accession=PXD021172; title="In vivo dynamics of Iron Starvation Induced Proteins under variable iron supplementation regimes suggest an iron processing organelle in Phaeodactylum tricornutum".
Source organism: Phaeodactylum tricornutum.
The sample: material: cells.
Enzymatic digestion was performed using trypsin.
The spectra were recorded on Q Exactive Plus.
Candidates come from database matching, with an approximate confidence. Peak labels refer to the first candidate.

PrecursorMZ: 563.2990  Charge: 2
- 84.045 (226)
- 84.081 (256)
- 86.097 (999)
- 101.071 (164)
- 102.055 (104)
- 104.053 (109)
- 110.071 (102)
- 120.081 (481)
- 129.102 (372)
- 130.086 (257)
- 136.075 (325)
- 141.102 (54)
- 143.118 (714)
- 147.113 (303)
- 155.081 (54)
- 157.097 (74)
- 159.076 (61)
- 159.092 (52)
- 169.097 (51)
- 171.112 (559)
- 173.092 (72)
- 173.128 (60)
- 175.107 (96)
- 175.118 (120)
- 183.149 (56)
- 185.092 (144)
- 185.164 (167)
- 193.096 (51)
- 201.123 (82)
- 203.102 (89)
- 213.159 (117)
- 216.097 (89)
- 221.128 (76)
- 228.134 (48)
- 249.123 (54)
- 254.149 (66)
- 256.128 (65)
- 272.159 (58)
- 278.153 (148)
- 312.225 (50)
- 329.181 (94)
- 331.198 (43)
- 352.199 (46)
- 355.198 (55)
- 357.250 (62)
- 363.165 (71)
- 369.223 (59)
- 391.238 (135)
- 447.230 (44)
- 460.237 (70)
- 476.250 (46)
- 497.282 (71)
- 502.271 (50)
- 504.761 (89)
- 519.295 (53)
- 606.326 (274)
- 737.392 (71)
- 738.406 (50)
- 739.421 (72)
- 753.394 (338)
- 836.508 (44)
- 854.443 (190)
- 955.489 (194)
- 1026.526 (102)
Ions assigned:
147.113 → y1 +K
278.153 → y2 +M
391.238 → y3 +L
519.295 → y4 +Q
606.326 → y5 +S
753.394 → y6 +F
854.443 → y7 +T
955.489 → y8 +T
1026.526 → y9 +A
171.112 → b2 +VA
272.159 → b3 +T
129.102 → y1-H2O
130.086 → y1-NH3
504.761 → y9-H2O²⁺
254.149 → b3-H2O
355.198 → b4-H2O
143.118 → a2
155.081 → internal AT-H2O
173.092 → internal AT
175.107 → internal TT-CO
185.092 → internal TT-H2O
203.102 → internal TT
216.097 → internal SQ
221.128 → internal TF-CO
249.123 → internal TF
329.181 → internal SQL
363.165 → internal FSQ
476.250 → internal FSQL
84.045 → imm Q-NH3
84.081 → imm K-NH3
86.097 → imm L/I
101.071 → imm Q
104.053 → imm M
120.081 → imm F
Top candidate: VATTFSQLMK, probability 90%
Formula: C50H84N12O15S | Calculated monoisotopic mass: 1124.5900 Da | Matched intensity: 75% | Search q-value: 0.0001 | Protein's organism: Phaeodactylum tricornutum